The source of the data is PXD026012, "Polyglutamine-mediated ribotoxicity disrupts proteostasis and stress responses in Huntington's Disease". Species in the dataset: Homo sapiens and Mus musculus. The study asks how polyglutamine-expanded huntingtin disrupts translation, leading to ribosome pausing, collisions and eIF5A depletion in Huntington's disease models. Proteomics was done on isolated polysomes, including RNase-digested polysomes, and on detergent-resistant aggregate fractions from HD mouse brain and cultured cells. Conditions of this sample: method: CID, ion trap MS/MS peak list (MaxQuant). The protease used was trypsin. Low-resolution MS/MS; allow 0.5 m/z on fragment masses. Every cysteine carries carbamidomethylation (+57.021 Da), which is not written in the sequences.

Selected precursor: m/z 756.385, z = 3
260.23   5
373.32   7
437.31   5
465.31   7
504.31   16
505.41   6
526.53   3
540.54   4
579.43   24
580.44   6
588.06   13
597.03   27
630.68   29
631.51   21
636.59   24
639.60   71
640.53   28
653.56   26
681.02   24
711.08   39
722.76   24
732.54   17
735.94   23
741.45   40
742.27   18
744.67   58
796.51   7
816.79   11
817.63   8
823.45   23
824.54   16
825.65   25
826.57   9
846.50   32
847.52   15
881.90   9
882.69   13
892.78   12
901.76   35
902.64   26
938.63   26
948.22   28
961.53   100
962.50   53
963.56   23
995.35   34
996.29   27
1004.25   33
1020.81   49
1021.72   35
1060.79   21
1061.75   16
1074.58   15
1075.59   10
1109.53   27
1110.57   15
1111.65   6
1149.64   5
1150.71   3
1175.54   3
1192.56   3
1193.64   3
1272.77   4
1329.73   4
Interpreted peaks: no assignments
Interpretation: no reliable match